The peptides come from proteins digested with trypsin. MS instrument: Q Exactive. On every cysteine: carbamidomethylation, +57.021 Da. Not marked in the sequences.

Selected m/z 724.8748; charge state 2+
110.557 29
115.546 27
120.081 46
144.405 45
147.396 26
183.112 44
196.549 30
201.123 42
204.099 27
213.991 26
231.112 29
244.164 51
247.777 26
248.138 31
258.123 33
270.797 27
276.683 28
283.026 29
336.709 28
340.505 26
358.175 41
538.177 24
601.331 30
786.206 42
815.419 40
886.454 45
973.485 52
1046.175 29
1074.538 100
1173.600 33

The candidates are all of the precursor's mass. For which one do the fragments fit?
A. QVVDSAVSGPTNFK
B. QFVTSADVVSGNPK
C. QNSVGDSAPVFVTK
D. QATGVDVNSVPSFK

Answer: B
Matched b and y fragment ions: 0 for A, 7 for B, 0 for C and 1 for D.

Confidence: 99%
Peak annotations: imm. F 120.081 | internal-VT-H2O 183.112 | internal-VT 201.123 | y(2) 244.164 | a(2) 248.138 | b(2)-H2O 258.123 | b(3)-NH3 358.175 | y(6) 601.331 | y(8) 815.419 | y(9) 886.454 | y(10) 973.485 | y(11) 1074.538 | y(12) 1173.600